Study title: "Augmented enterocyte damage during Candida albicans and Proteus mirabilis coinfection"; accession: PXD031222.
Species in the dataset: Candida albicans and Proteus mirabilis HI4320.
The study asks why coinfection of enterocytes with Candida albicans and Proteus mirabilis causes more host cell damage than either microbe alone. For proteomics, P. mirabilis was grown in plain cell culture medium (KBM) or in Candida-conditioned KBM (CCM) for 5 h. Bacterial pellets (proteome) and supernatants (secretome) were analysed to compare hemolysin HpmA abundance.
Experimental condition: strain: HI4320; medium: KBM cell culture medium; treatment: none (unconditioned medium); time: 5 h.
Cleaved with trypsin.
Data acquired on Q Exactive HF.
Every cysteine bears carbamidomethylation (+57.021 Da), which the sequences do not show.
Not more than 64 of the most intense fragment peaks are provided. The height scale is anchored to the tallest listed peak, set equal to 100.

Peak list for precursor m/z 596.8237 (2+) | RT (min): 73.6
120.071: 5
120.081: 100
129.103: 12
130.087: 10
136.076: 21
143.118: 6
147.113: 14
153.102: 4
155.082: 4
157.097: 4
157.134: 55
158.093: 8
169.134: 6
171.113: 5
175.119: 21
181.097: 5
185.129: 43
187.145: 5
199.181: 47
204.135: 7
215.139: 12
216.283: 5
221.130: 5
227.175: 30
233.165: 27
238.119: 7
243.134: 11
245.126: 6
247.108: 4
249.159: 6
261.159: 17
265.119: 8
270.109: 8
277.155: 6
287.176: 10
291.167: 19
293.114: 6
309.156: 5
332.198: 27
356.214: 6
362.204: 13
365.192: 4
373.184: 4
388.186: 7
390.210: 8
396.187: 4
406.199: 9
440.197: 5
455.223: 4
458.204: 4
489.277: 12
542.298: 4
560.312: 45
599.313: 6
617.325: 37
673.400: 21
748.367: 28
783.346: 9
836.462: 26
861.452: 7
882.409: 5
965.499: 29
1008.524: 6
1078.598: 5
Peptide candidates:
#1 AIFLMGPTASGK	0.99
Modified residues: none
Monoisotopic mass: 1191.6322 Da
Precursor mass error: +0.6 ppm
Bond coverage: 8 of 11
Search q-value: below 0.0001
Organism: Proteus mirabilis
Precursor neutral mass: 1191.633 Da
Residues whose order the peaks leave open: A1-I2, G6-T8
Assignments: 147.113 (y1 +K); 204.135 (y2 +G); 291.167 (y3 +S); 362.204 (y4 +A); 617.325 (y7 +GPT); 748.367 (y8 +M); 861.452 (y9 +L); 1008.524 (y10 +F); 185.129 (b2 +AI); 332.198 (b3 +F); 129.103 (y1-18); 130.087 (y1-17); 542.298 (y6-18); 599.313 (y7-18); 157.134 (a2); 155.082 (internal-GP); 233.165 (internal-IF-28); 261.159 (internal-IF); 120.081 (imm. F)
Further peaks fit a co-eluting peptide: ILEYLAVQSR, 2+, precursor 596.34. Ions: 175.119 (y1); 227.175 (b2); 390.210 (y3); 489.277 (y4); 673.400 (y6); 836.462 (y7); 1078.598 (y9)